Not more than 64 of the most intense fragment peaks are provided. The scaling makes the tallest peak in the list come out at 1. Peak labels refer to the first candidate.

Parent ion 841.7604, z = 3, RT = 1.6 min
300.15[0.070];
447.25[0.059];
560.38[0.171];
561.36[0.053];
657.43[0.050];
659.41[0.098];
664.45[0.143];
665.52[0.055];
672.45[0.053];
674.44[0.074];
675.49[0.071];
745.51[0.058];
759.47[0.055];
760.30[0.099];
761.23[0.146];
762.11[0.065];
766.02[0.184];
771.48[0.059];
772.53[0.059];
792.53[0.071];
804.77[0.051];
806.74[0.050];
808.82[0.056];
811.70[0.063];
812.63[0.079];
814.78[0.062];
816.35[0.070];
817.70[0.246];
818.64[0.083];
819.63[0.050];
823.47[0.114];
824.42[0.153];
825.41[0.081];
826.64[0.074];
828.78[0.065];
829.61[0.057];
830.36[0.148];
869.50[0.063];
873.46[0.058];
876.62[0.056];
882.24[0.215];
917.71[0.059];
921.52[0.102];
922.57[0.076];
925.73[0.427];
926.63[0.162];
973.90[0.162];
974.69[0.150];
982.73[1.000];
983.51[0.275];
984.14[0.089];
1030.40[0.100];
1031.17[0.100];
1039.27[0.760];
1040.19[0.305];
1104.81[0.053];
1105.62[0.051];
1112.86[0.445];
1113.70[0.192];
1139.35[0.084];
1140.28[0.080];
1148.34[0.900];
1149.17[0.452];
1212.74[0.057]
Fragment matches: 664.45: y6, 792.53: y7, 921.52: y8, 817.70: y14++, 882.24: y15++, 925.73: y16++, 982.73: y17++, 1039.27: y18++, 1112.86: y19++, 1148.34: y20++, 766.02: y20+++, 1212.74: y21++, 300.15: b3, 447.25: b4, 560.38: b5, 674.44: b6, 745.51: b13++, 1139.35: y20-H2O++, 657.43: b6-NH3, 761.23: y13++ or b7, 561.36: b5 iso1, 665.52: y6 iso1, 922.57: y8 iso1
Call: VEAFLNSELNWDAIEQPLLGHK (99%)
Monoisotopic mass: 2522.2805 Da | Precursor mass error: -8.4 ppm | Precursor neutral mass: 2522.259 Da

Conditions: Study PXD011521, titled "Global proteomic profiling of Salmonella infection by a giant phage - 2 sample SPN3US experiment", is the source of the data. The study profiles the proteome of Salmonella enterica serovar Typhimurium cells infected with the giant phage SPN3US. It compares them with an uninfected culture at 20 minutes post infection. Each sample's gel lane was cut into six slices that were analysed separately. The proteins had been digested by trypsin. The spectra were recorded on LTQ Orbitrap Velos. Fragments were measured at unit resolution, so match them within 0.5 m/z.